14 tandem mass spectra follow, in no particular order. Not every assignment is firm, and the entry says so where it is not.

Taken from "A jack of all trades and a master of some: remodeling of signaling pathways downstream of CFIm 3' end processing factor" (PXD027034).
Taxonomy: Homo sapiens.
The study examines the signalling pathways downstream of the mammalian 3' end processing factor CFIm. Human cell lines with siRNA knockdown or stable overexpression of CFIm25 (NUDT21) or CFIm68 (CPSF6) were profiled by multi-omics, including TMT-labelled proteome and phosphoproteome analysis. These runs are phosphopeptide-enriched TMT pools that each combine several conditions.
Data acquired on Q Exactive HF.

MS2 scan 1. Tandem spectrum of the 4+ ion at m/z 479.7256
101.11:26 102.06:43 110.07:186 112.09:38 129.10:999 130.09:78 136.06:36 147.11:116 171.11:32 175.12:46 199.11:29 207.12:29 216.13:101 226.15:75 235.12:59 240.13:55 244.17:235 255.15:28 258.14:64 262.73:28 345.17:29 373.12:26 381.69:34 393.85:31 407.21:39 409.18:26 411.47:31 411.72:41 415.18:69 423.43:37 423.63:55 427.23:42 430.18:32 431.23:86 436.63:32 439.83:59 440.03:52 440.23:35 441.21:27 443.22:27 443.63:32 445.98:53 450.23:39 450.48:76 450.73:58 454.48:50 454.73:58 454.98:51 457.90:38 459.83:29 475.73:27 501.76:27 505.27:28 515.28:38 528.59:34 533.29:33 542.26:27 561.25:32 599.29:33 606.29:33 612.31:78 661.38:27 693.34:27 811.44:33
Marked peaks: no ion series assigned
Best hit: unassigned

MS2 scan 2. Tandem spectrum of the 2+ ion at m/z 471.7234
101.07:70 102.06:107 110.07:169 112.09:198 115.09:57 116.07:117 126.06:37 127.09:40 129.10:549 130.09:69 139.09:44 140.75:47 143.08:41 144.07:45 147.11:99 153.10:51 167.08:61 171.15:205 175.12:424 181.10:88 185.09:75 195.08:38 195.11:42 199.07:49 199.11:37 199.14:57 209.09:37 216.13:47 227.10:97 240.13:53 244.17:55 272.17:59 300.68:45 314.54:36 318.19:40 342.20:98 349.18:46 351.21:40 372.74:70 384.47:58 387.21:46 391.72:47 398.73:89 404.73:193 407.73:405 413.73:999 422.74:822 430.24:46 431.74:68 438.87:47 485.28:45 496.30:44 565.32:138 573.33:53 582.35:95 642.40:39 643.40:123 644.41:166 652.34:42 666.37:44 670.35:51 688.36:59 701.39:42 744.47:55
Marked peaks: no ion series assigned
Best hit: none found

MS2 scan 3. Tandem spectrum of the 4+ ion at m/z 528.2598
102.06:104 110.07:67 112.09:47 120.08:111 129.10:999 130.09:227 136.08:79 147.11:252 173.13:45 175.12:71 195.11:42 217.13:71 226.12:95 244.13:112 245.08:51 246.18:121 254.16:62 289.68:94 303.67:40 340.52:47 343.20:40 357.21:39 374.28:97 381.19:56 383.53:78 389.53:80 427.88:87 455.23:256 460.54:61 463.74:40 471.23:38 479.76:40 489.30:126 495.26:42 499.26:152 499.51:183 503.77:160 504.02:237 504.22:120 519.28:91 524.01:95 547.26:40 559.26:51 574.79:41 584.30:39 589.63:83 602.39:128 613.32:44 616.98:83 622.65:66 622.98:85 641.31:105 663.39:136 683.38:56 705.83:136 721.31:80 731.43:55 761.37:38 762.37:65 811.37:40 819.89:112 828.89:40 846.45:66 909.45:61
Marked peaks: no ion series assigned
Best hit: no peptide assigned

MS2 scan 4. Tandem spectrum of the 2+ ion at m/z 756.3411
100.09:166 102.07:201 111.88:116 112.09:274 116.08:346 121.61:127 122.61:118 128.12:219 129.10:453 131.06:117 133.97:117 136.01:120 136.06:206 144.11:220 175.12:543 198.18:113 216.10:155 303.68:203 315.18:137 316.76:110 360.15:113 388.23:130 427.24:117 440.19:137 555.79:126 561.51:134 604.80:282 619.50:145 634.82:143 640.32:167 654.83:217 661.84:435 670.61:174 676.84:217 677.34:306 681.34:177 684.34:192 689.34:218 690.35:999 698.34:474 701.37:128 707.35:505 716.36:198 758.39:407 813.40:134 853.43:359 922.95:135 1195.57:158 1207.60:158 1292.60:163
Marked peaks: no ion series assigned
Best hit: unassigned

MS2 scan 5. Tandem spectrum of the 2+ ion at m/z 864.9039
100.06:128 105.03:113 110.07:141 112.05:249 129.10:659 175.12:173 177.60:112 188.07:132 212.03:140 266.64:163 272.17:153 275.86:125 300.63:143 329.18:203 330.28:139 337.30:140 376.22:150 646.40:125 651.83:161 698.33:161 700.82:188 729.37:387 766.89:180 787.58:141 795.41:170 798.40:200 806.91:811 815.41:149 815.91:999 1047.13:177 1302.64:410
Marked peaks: no ion series assigned
Best hit: none found

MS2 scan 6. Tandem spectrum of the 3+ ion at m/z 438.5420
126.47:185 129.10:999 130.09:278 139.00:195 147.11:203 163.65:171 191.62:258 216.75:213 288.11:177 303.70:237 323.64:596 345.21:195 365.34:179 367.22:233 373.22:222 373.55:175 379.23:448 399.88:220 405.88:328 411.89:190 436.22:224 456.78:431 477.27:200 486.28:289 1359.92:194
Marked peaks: no ion series assigned
Best hit: no peptide assigned

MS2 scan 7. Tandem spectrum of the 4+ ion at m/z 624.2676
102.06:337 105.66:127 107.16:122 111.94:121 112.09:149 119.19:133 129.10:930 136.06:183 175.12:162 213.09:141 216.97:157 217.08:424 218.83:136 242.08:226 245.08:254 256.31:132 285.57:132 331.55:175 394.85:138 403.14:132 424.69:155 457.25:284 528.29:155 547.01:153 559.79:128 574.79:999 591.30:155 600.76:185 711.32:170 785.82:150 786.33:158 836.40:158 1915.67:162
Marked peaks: no ion series assigned
Best hit: unassigned

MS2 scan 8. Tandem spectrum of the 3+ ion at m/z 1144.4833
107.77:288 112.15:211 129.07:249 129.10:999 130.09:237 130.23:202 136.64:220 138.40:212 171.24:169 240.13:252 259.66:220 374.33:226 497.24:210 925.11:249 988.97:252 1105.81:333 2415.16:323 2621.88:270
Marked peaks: no ion series assigned
Best hit: unknown

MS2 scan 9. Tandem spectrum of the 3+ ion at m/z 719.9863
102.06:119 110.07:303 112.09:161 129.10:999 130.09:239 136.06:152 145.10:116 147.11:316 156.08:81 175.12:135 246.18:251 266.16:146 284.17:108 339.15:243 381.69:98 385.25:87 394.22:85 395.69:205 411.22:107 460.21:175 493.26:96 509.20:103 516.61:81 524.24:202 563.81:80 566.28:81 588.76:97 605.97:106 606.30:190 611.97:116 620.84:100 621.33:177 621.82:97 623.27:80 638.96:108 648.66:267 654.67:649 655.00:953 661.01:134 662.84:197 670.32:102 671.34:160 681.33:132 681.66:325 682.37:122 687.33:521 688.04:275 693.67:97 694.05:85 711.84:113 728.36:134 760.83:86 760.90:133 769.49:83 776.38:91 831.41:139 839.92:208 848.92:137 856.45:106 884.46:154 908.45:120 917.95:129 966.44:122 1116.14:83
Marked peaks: 147.11 y1 +K; 284.17 y2 +H; 884.46 y7; 509.20 b7(2+); 129.10 y1-18; 130.09 y1-17; 266.16 y2-18; 394.22 y3-18; 339.15 b5-98(2+); 395.69 b6-98(2+); 460.21 b7-98(2+); 524.24 b8-98(2+); 588.76 b9-98(2+); 760.83 b12-98(2+); 687.33 parent-98(3+); 102.06 imm E; 110.07 imm H; 112.09 imm R-17
Best hit: RRS[Phospho]QS[Phospho]IEQESQEKQHK, probability 99%

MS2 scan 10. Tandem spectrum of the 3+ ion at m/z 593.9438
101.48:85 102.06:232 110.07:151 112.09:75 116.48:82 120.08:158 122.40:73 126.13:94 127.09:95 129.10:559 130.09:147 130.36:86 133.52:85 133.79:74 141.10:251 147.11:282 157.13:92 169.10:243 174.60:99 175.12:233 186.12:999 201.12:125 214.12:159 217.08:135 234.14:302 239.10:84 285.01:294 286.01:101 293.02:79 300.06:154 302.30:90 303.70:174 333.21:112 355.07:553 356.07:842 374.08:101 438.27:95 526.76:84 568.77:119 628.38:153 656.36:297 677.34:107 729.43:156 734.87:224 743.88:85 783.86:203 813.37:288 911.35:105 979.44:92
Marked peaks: no ion series assigned
Best hit: no peptide assigned

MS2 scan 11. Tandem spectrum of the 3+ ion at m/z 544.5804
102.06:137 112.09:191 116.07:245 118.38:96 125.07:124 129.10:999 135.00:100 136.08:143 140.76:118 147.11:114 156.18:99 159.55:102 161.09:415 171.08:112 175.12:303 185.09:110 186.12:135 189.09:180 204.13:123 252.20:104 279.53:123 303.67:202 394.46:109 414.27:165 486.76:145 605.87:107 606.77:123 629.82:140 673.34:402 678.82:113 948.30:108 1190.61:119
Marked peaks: no ion series assigned
Best hit: not identified

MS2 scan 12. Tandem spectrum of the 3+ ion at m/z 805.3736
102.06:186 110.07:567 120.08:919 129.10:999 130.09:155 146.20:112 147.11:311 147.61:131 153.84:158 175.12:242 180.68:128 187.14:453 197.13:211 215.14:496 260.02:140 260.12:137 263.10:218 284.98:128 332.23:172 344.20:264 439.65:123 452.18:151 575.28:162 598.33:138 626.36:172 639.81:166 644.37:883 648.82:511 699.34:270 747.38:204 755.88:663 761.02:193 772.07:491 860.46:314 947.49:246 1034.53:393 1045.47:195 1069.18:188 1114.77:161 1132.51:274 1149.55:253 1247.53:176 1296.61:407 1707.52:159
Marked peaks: no ion series assigned
Best hit: unidentified

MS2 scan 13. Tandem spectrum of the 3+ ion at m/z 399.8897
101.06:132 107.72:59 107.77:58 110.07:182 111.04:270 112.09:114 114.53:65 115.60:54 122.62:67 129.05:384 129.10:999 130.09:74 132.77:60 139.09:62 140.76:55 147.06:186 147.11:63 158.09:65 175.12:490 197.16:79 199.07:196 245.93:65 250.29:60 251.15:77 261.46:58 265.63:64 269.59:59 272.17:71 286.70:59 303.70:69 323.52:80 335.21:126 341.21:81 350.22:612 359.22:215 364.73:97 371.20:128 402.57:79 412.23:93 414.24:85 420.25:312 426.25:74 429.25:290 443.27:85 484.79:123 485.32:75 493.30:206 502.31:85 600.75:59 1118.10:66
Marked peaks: no ion series assigned
Best hit: no confident match

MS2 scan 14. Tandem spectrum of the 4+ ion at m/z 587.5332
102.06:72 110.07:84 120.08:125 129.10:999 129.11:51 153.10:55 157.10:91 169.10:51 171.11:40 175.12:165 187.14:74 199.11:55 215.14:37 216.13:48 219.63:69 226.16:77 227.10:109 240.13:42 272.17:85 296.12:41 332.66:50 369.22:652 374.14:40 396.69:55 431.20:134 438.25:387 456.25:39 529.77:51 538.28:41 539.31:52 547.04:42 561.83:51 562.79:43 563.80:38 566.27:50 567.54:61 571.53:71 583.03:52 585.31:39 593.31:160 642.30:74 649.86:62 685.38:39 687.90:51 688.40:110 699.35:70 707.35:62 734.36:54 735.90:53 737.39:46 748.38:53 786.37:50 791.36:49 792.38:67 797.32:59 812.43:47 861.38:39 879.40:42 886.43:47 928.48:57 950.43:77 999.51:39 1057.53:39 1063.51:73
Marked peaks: no ion series assigned
Best hit: not identified